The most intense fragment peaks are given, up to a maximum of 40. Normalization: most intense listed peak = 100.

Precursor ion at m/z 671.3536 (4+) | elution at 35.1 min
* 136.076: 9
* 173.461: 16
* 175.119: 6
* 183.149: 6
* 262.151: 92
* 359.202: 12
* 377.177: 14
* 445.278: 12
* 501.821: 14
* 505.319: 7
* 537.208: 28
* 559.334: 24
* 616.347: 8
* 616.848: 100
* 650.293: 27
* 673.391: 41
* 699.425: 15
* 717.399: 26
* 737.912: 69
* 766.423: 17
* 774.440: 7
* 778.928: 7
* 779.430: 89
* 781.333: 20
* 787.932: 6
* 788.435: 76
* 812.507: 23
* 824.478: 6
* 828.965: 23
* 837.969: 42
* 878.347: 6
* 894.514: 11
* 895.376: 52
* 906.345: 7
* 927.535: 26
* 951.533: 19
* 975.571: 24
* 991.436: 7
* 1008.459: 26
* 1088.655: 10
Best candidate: [+229.1629]-TSNK[+229.1629]IDDIETVINMLC[+57.0215]N[+0.9840]SR - 0.99
Modifications: a TMT 6/10/11-plex tag on the N-terminus, a TMT 6/10/11-plex tag on K4, carbamidomethylation on C16 and deamidation on N17 | Calculated mass: 2681.3770 Da | Precursor mass error: +3.1 ppm | Explained intensity: 77% | Bonds covered: 15 of 18 | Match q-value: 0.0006 | From protein: Sperm equatorial segment protein 1 (SPESP1, Q6UW49) | Taxon: Homo sapiens | Observed mass: 2681.385 Da | Residues the ladder does not order: T1-K4
Identified fragments:
175.119: y(1) +R
262.151: y(2) +S
377.177: y(3) +N[+0.9840]
537.208: y(4) +C[+57.0215]
650.293: y(5) +L
781.333: y(6) +M
895.376: y(7) +N
1008.459: y(8) +I
445.278: b(4)^2
501.821: b(5)^2 +I
559.334: b(6)^2 +D
616.848: b(7)^2 +D
673.391: b(8)^2 +I
737.912: b(9)^2 +E
788.435: b(10)^2 +T
837.969: b(11)^2 +V
894.514: b(12)^2 +I
951.533: b(13)^2 +N
878.347: y(7)-NH3
991.436: y(8)-NH3
779.430: b(10)-H2O^2
828.965: b(11)-H2O^2

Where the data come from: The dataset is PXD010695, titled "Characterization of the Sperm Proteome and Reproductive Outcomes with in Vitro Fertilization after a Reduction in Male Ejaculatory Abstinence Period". Biological source: Homo sapiens. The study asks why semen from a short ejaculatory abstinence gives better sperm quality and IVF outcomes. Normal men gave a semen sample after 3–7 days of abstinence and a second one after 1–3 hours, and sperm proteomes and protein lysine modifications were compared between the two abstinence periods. Conditions of this sample: material: sperm from semen; clinical group: normal. Proteolysis was carried out with trypsin. For these measurements the instrument was Orbitrap Fusion and fragmentation was done by HCD.